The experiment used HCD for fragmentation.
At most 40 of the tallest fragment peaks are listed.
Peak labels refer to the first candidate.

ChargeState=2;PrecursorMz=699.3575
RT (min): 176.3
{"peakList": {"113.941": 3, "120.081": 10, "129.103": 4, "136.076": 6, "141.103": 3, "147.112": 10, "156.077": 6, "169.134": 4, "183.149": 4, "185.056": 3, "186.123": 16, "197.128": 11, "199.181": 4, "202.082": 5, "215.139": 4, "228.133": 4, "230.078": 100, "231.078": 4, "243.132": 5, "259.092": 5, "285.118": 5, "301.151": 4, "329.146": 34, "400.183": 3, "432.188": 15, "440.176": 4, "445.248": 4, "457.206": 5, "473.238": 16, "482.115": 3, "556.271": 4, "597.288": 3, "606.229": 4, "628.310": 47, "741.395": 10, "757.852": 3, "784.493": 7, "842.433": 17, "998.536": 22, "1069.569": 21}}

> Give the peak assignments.
y1 156.077
y2 285.118
y3 432.188
y5 628.310
y6 741.395
y9 998.536
y10 1069.569
b2 230.078
b3 329.146
b4 400.183
b5 457.206
b6 556.271
b5-NH3 440.176
a2 202.082
a3 301.151
PV-CO internal 169.134
PV internal 197.128
TL internal 215.139
VAG internal 228.133
PVFE internal 473.238
imm F 120.081

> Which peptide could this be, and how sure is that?
DNVAGVTLPVFEH
Assignment confidence: 99%

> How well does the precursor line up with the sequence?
+1.3 ppm, based on a calculated m/z of 699.3566.

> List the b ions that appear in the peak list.
b2, b3, b4, b5 and b6.

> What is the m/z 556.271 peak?
m/z 556.271 is b6: the first 6 residues (DNVAGV), charge 1+.

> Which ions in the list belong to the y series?
y1, y2, y3, y5, y6, y9 and y10.